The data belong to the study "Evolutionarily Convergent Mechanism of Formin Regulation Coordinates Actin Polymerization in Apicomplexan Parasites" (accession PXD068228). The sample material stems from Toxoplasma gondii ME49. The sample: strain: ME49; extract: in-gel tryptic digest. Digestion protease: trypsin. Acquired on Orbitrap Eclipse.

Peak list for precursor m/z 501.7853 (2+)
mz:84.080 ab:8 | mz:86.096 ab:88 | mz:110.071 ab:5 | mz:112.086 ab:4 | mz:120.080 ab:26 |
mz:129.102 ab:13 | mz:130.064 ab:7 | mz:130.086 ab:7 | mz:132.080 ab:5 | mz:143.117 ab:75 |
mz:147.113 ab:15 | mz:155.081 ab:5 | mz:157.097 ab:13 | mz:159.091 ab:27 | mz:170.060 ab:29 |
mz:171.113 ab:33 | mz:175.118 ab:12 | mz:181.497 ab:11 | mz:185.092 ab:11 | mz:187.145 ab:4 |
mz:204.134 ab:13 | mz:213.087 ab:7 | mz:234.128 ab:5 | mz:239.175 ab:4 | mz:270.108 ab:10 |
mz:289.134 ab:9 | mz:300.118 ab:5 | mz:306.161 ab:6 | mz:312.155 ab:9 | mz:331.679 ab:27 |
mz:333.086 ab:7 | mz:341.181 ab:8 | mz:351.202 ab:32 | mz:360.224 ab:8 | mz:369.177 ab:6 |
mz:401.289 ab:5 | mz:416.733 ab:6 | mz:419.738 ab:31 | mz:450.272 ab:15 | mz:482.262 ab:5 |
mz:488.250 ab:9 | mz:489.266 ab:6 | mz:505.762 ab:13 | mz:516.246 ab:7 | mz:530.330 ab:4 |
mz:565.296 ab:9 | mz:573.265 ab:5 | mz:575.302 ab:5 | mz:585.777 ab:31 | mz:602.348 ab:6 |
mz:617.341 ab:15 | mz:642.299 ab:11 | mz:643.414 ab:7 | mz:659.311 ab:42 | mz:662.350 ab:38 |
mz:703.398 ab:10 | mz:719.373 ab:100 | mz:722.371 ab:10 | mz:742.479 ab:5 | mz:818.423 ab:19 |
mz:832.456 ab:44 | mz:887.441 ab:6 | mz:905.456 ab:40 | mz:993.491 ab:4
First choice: GLLGPDVFGK, probability 99%
PTMs: none
Calculated mass: 1001.5546 Da
Precursor error: +1.5 ppm
Backbone bonds with an ion: 8 of 9
From protein: Zinc finger PHD-type domain-containing protein (TGME49_271740, S8F4U4)
Protein positions: 1792-1801
Protein's organism: Toxoplasma gondii
Assigned peaks: 719.373 y_7; 86.096 imm(L/I); 143.117 a_2; 832.456 y_8; 662.350 y_6; 171.113 b_2; 351.202 y_3; 331.679 y_6(2+); 120.080 imm(F); 147.113 y_1; 450.272 y_4; 204.134 y_2; 129.102 y_1-H2O; 185.092 int. PD-CO; 270.108 int. GPD; 565.296 y_5; 312.155 int. PDV; 84.080 imm(K-NH3); 213.087 int. PD; 130.086 y_1-NH3; 516.246 int. PDVFG; 416.733 y_8(2+); 369.177 int. GPDV; 155.081 int. GP